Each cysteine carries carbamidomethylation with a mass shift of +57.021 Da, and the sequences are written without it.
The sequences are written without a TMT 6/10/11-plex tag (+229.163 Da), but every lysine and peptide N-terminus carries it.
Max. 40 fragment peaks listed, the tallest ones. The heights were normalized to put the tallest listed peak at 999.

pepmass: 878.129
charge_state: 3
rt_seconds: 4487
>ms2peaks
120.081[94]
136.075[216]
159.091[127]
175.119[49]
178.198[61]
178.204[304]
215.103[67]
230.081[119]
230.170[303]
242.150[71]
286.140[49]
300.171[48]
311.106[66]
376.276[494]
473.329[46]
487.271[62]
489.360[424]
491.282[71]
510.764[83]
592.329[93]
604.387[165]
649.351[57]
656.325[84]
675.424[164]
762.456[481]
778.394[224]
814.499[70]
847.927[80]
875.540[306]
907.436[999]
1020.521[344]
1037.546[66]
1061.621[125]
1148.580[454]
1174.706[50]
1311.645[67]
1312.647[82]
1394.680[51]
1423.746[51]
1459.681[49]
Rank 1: NFTGEEIQYM(+15.99)LWLSADLK
Confidence in the match: confident, 99%
Modified residues: oxidation on M10; Bond coverage: 16 of 17; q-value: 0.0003; Source protein: Ornithine transcarbamylase, mitochondrial (Otc, P11725); Residues: 47-64; Measured neutral mass: 2631.365 Da
Ion assignments:
120.081  F immonium
136.075  Y immonium
159.091  W immonium
230.170  tag ion
242.150  int. IQ
300.171  int. LW
311.106  int. YM(+15.99)
376.276  y1
489.360  y2
491.282  b2
592.329  b3
604.387  y3
649.351  b4
675.424  y4
762.456  y5
778.394  b5
875.540  y6
907.436  b6
1020.521  b7
1061.621  y7
1148.580  b8
1174.706  y8
1311.645  b9
1312.647  b9 isotope
1394.680  b10-CH4SO

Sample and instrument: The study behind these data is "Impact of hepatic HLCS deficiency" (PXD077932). Organism: Mus musculus. Sample conditions: run type: fraction series; material: liver; genotype: Hlcs floxed; time: 24 h fasted; tmt mix: eGFP-injected control and iCre-injected Hlcs liver knockout; fraction: 8. Protein cleavage by trypsin. The measurements used Orbitrap Fusion Lumos as the mass spectrometer and HCD for fragmentation.